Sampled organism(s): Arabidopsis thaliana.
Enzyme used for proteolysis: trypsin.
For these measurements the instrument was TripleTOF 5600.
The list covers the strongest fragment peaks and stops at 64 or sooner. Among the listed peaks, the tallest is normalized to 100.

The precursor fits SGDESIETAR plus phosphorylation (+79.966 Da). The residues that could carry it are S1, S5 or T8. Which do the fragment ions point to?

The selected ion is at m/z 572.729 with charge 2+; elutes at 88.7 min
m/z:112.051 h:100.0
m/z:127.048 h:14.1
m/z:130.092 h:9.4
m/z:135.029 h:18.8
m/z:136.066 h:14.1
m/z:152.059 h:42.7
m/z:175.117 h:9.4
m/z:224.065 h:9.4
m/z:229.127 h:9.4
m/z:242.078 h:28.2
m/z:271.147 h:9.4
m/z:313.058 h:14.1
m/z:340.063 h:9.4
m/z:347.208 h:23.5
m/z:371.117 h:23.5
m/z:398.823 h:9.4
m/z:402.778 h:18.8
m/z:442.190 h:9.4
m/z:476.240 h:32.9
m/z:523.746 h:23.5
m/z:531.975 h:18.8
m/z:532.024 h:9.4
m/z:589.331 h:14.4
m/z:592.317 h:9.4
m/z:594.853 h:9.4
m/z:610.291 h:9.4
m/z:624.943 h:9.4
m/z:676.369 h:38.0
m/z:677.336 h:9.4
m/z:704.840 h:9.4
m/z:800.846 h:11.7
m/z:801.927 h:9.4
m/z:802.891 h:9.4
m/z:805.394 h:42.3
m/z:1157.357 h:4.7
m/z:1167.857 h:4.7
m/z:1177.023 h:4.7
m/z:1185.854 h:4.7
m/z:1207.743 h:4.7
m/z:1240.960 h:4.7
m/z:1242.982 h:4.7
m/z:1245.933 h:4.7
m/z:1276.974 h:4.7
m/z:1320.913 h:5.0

Localization to S1 is in line with y6 at 676.369 and y7 at 805.394; localization to S5 is not. The evidence from y4 at 476.240, y6 at 676.369 and y7 at 805.394 fits S1 and not T8. The site is S1, that is, S[Phospho]GDESIETAR.

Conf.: 99%
Fragment ions:
m/z 175.117: y1
m/z 347.208: y3
m/z 476.240: y4
m/z 589.331: y5
m/z 676.369: y6
m/z 805.394: y7
m/z 229.127: y2-NH3
m/z 127.048: b2-H3PO4
m/z 242.078: b3-H3PO4
m/z 371.117: b4-H3PO4
m/z 523.746: parent-H3PO4++